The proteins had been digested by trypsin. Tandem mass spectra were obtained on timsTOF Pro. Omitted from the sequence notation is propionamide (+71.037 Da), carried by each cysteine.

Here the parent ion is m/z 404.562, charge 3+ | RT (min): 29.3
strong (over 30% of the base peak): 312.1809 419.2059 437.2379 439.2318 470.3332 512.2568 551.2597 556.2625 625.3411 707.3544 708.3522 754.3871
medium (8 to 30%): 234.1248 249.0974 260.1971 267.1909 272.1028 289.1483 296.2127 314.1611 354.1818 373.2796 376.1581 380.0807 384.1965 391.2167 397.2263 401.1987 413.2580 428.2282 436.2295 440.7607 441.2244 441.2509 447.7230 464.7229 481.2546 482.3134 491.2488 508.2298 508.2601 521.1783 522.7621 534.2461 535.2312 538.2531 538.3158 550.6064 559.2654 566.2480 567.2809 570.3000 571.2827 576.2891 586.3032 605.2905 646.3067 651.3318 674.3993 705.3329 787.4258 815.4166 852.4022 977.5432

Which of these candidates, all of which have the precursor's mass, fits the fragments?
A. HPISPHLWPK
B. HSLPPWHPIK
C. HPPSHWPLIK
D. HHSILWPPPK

C fits best. The b and y ion matches total 1 for A, 1 for B, 7 for C and 1 for D.

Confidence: 99%
Interpreted peaks: y2 (260.1971); b3-H2O (314.1611); y3 (373.2796); b4-H2O (401.1987); b4 (419.2059); y7(2+) (440.7607); y4 (470.3332); b5-H2O (538.2531); b5 (556.2625); y8 (977.5432)